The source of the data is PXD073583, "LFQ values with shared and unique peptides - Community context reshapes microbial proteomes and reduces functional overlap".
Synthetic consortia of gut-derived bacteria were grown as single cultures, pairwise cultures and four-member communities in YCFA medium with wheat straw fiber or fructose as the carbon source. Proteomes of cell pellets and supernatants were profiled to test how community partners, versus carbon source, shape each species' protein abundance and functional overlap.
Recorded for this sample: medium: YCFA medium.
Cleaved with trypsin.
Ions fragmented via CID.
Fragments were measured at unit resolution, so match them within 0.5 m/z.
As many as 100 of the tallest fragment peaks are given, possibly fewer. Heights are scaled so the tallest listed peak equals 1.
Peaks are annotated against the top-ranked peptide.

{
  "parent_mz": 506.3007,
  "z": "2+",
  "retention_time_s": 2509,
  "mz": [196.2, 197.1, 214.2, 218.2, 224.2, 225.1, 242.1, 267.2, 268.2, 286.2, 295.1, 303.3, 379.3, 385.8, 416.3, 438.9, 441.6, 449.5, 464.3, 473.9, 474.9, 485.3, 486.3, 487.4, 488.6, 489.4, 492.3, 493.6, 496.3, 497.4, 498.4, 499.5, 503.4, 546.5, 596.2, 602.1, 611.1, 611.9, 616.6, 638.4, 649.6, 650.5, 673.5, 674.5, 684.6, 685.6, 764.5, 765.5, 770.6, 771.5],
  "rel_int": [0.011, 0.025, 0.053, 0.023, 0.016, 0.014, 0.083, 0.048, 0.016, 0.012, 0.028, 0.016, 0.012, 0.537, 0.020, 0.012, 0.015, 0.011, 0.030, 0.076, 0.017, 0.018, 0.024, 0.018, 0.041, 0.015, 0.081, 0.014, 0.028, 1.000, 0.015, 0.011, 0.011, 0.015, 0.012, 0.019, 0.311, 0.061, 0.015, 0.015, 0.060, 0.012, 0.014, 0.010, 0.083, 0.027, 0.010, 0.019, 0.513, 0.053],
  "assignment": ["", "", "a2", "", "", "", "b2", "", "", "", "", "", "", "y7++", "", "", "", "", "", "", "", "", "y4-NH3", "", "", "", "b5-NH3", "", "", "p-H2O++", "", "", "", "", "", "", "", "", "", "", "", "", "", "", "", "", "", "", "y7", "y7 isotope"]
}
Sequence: QLPGLSIQR
Confidence: 0.99
Other contenders: none close
Modified residues: none
Error: -0.4 ppm
Bond coverage: 1 of 8
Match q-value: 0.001
Neutral mass: 1010.587 Da
Order taken from the database: Q1-L2, P3-R9